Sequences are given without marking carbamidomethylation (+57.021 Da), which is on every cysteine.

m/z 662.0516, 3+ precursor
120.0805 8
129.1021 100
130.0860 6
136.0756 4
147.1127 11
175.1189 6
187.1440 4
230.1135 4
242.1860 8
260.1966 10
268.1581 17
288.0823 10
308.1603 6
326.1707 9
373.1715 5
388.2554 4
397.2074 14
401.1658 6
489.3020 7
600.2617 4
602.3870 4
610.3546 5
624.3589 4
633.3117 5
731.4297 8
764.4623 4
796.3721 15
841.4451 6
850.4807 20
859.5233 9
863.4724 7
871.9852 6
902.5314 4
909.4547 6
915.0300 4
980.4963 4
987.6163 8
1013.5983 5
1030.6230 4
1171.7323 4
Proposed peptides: {"[Carbamyl]-LKGDDLQAIKKELTQIK": 0.99}
Mods: carbamylation on the N-terminus; Elemental formula: C87H154N24O28; Mass error: -1.7 ppm; Bond coverage: 11 of 16
Identified fragments: a_1+ (129.1021), y_1-NH3+ (130.0860), y_1+ (147.1127), int(TQ) (230.1135), y_2-H2O+ (242.1860), y_2+ (260.1966), int(GDD) (288.0823), y_3+ (388.2554), int(GDDL) (401.1658), y_4+ (489.3020), y_5+ (602.3870), y_6+ (731.4297), y_13++ (764.4623), y_15++ (850.4807), y_7+ (859.5233), b_9-NH3+ (980.4963), y_8+ (987.6163), y_10+ (1171.7323)

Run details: Sample: Homo sapiens. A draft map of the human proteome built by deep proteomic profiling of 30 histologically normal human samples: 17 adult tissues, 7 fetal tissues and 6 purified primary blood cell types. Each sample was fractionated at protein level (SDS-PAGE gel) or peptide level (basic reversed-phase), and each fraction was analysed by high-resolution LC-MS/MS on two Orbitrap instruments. Enzyme used for proteolysis: trypsin. The fragmentation method was HCD.